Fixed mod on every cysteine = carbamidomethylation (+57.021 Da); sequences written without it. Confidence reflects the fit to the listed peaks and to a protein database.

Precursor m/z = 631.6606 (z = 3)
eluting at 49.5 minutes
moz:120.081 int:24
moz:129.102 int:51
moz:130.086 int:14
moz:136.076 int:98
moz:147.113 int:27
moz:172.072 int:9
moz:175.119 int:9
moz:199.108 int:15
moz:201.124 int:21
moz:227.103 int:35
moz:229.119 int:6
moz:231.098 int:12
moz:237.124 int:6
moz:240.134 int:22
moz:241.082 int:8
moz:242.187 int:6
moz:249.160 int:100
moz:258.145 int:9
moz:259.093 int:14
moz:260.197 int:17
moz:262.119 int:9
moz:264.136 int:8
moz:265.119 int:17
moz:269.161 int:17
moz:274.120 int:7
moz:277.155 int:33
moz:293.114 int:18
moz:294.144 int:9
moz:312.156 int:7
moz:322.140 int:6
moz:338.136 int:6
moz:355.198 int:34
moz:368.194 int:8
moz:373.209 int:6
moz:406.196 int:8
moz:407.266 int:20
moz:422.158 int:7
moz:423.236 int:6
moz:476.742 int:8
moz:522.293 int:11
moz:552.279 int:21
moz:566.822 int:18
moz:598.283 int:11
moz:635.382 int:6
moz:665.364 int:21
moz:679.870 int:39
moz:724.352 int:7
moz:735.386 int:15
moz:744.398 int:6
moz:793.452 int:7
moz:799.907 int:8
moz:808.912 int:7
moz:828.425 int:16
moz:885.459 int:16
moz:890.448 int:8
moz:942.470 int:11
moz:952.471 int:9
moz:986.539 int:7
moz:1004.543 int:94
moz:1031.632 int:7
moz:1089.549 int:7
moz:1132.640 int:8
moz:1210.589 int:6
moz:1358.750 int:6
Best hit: LYEEPEKPNSALDFLK
Posterior probability: 99%
Calculated mass: 1891.9567 Da
Matched intensity: 78%
From protein: c-Myc-binding protein (MYCBP, Q99417)
Location: 34-49
Taxon: Homo sapiens
Neutral mass: 1891.960 Da
What each peak is:
120.081,Imm-F
129.102,y1-H2O
130.086,y1-NH3
136.076,Imm-Y
147.113,y1
199.108,EP-CO internal
201.124,LD-CO internal
227.103,EP internal
229.119,LD internal
231.098,EE-CO internal
240.134,EK-H2O internal
241.082,EE-H2O internal
242.187,y2-H2O
249.160,a2
258.145,EK internal
259.093,EE internal
260.197,y2
265.119,YE-CO internal
277.155,b2
293.114,YE internal
355.198,PEK internal
406.196,b3
407.266,y3
422.158,YEE internal
522.293,y4
566.822,y10++
598.283,PNSALD internal
635.382,y5
679.870,y12++
735.386,y13-H2O++
744.398,y13++
793.452,y7
799.907,y14-H2O++
808.912,y14++
890.448,y15++
986.539,y9-H2O
1004.543,y9
1132.640,y10
1358.750,y12

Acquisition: organism=Homo sapiens. Experimental condition: clinical group: histologically normal; time: adult; material: monocytes; extract: basic reversed-phase peptide fractionation; method: basic reversed-phase fractionation, LTQ Orbitrap Elite; fraction: 13. Peptides were fragmented with HCD.